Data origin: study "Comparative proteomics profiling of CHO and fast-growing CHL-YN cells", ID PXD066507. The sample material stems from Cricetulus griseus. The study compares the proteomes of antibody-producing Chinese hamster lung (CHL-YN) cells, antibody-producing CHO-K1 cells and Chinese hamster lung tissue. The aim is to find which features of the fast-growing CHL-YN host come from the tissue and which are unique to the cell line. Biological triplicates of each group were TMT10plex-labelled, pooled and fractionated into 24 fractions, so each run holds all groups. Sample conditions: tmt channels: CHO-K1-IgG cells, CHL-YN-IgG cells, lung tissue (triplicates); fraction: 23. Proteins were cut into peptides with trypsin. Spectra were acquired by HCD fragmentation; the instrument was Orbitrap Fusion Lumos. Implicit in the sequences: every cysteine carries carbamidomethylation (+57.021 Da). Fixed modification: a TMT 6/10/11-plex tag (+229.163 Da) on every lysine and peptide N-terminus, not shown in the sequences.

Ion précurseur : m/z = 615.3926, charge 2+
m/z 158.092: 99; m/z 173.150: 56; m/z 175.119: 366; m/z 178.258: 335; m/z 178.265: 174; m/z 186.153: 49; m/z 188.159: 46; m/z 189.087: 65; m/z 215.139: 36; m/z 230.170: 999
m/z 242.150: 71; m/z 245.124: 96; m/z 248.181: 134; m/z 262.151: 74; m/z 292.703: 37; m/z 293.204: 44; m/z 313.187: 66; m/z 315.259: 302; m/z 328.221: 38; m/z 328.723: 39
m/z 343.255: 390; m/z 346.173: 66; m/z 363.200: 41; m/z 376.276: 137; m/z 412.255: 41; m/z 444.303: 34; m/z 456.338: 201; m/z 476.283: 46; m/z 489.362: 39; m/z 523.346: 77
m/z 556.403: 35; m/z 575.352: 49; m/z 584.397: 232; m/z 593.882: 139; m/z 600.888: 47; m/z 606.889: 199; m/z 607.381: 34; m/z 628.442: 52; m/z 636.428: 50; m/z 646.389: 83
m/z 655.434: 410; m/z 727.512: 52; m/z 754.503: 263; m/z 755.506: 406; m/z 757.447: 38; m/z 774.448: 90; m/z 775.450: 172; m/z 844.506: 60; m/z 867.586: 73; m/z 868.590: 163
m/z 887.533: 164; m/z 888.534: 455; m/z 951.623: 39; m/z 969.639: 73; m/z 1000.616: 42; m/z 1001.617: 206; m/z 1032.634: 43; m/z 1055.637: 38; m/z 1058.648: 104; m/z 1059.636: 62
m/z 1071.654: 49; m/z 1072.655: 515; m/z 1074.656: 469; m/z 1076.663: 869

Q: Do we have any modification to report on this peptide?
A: No modification to report.

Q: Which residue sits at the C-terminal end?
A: The residue is arginine (R).

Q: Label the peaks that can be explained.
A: 175.119: y1+; 262.151: y2+; 363.200: y3+; 476.283: y4+; 575.352: y5+; 646.389: y6+; 774.448: y7+; 887.533: y8+; 343.255: b1+; 456.338: b2+; 584.397: b3+; 655.434: b4+; 754.503: b5+; 867.586: b6+; 158.092: y1-NH3+; 245.124: y2-NH3+; 346.173: y3-NH3+; 315.259: a1+; 556.403: a3+; 313.187: int. LQA; 412.255: int. LQAV; 230.170: intact tag

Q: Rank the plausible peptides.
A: LLQAVLTSR
Confidence: 99%
Next best: none close

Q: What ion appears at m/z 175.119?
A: m/z: 175.119 | Ion: y1+ | Description: the last residue (R), charge 1+

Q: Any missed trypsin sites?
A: No site was missed.

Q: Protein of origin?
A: NOC4 like (Noc4l, A0A8C2QD60), residues 17 to 25.

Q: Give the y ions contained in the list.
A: y1, y2, y3, y4, y5, y6, y7 and y8.